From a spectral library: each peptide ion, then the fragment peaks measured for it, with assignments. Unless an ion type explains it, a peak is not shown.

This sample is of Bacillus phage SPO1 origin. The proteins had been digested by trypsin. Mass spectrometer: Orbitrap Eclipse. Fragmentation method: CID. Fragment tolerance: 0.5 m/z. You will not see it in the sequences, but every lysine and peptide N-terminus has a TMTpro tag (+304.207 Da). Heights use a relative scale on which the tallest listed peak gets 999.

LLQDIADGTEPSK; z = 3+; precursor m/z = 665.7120
318.22 388 y3++
382.64 45 y4++
418.12 29 b1
444.19 80 b5++
451.09 142 y1
479.66 103 b6++
537.26 33 b7++
538.15 61 y2
607.22 169 b9-H2O++
611.14 37 y9++
616.12 196 b9++
635.19 999 y3
671.80 476 b10-H2O++
680.80 535 b10++
774.32 113 b4
Estimated confidence: confident